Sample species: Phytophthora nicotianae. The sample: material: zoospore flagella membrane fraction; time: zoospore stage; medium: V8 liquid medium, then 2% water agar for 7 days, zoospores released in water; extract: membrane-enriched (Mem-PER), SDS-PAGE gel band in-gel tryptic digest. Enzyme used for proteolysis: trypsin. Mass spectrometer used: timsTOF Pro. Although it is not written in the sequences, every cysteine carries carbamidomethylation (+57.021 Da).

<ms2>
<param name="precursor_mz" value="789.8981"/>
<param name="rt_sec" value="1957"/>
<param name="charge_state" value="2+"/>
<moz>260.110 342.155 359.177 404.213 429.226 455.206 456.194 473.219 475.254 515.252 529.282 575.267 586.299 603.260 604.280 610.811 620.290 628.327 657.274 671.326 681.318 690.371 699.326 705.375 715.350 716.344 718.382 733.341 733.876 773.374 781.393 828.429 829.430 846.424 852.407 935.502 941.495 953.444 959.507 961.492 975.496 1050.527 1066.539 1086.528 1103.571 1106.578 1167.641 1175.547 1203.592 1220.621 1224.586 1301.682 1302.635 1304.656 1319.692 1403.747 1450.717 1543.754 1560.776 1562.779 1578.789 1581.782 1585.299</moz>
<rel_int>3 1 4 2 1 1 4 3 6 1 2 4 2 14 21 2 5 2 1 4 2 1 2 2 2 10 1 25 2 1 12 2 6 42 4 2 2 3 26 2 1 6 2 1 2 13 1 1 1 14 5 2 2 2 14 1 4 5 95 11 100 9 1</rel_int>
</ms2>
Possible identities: {"QMVNFILQ[Deamidated]EAQEK": 0.99}
Mods: deamidation on Q8
Share of listed intensity explained: 60%
Cleavages seen: 10 of 12
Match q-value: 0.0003
Marked peaks: 404.21 y3; 475.25 y4; 733.34 y6; 846.42 y7; 959.51 y8; 1106.58 y9; 1220.62 y10; 610.81 y10²⁺; 1319.69 y11; 1450.72 y12; 260.11 b2; 359.18 b3; 473.22 b4; 620.29 b5; 975.50 b8; 941.50 y8-H2O; 1203.59 y10-NH3; 1301.68 y11-H2O; 342.16 b3-NH3; 455.21 b4-H2O; 456.19 b4-NH3; 603.26 b5-NH3; 716.34 b6-NH3; 829.43 b7-NH3; 1086.53 b9-H2O; 781.39 precursor-NH3²⁺; 1578.79 precursor